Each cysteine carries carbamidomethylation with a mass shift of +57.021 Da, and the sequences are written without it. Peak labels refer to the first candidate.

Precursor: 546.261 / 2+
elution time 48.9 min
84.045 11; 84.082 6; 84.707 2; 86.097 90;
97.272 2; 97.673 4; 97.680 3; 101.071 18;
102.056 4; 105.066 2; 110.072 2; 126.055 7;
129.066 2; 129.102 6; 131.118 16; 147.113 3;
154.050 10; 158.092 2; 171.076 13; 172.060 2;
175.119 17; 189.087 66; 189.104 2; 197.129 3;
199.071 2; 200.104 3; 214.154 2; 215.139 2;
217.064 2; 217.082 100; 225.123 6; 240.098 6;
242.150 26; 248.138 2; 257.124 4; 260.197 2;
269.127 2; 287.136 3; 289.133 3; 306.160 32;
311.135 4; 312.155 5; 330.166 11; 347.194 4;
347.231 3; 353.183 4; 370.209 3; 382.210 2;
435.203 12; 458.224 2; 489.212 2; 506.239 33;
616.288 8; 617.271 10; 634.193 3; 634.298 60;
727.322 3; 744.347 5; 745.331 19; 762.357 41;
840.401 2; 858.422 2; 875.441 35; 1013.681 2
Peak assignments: {"b2": 217.082, "immonium L/I": 86.097, "a2": 189.087, "y5": 634.298, "y6": 762.357, "y7": 875.441, "y4": 506.239, "y2": 306.160, "LQ internal": 242.150, "y6-NH3": 745.331, "immonium Q": 101.071, "y1": 175.119, "y3": 435.203, "b3": 330.166, "immonium E-H2O": 84.045, "y5-NH3": 617.271, "y5-H2O": 616.288, "y6-H2O": 744.347, "b3-H2O": 312.155, "QQ internal": 257.124, "immonium E": 102.056, "y2-NH3": 289.133, "QA internal": 200.104, "LQQ internal": 370.209, "b4": 458.224, "b2-H2O": 199.071, "y7-NH3": 858.422, "y1-NH3": 158.092, "LQ-CO internal": 214.154, "y4-NH3": 489.212}
Proposed sequence: SELQQAEMR
Confidence: secure
Intensity explained: 82%
Measured neutral mass: 1090.507 Da

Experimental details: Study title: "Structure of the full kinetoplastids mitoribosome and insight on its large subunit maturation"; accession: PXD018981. The study covers Leishmania tarentolae and Trypanosoma cruzi cruzi. Protein digestion was performed with trypsin. MS2 spectra: HCD, acquired on Q Exactive.